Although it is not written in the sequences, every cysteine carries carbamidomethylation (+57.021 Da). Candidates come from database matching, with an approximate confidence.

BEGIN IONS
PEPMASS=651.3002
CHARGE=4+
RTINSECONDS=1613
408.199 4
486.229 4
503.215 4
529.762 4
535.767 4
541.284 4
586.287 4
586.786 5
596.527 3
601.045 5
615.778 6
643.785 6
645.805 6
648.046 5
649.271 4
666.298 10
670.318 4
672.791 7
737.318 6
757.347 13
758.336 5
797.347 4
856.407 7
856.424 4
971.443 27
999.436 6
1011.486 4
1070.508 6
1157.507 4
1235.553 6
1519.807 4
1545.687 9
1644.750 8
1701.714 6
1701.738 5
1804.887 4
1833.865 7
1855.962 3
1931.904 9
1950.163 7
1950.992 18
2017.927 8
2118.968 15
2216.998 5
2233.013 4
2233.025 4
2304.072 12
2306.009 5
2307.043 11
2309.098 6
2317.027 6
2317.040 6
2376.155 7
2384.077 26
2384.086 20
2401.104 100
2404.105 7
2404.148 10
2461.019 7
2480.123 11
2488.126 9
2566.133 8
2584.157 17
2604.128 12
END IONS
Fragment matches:
* 486.229 = y8++
* 535.767 = y9++
* 615.778 = y10++
* 670.318 = y5
* 672.791 = y11++
* 737.318 = y12++
* 757.347 = y6
* 758.336 = b14-NH3++
* 856.424 = y7
* 971.443 = y8
* 999.436 = b10-NH3
* 1070.508 = y9
* 1235.553 = y22-H2O++
* 1701.738 = y14
* 2017.927 = y17
* 2118.968 = y18
* 2233.013 = y19
* 2304.072 = y20
* 2384.077 = y21-NH3
* 2401.104 = y21
* 2488.126 = y22
Assignment: NSPANTSTKDLENCVDVSEHQEK
Est. probability: 0.99
Explained intensity: 48%
Backbone bonds with an ion: 15 of 22
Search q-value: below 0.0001
Protein match: Thiol-activated cytolysin (D1632_04110, A0A3M7LGC3)
Residues: 54-76
Protein's organism: Chryseobacterium nematophagum
Measured neutral mass: 2601.172 Da
Stretches of unproven order: S7-K9, D10-L11, E19-K23

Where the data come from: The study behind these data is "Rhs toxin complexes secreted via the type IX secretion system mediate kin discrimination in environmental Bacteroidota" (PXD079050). Sample species: Chryseobacterium nematophagum. Experimental condition: material: culture supernatant (secreted proteins); genotype: wild type; time: overnight culture; extract: TCA precipitation. Protease used: trypsin. Note that the instrument was timsTOF HT.